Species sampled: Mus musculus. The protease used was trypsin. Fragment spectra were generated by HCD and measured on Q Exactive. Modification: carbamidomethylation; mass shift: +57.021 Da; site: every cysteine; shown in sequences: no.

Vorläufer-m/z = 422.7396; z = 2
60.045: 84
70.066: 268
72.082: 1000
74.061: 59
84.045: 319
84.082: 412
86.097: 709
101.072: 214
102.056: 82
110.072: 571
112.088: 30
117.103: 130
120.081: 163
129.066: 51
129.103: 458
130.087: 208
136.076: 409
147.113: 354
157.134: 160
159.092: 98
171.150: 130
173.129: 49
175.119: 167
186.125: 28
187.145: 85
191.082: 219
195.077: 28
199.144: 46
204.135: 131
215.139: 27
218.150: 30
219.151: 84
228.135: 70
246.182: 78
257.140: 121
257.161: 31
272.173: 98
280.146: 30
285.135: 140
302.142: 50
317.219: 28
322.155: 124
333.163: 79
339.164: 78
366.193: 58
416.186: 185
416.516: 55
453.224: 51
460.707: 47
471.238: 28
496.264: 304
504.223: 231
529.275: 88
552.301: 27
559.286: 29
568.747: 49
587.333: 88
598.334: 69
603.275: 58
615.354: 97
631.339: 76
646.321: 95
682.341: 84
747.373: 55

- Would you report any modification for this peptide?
  Modifications to report: none.

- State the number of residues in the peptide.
  A total of 7 residues.

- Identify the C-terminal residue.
  Lysine, i.e. K.

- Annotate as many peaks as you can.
  y1 +K at 147.11 | b2 +HF at 285.14 | b4 +VS at 471.24 | y1-H2O at 129.10 | y1-NH3 at 130.09 | y2-H2O at 257.16 | b3-H2O at 366.19 | b4-H2O at 453.22 | b5-H2O at 552.30 | a2 at 257.14 | imm. S at 60.05 | imm. V at 72.08 | imm. Q-NH3 at 84.05 | imm. K-NH3 at 84.08 | imm. Q at 101.07 | imm. H at 110.07 | imm. F at 120.08

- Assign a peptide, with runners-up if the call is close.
  1. HFVSVQK (confidence 95%)

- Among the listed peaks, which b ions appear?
  b2 and b4.

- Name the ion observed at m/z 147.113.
  The annotation at m/z 147.113 is y1, which stands for the last residue (K), charge 1+.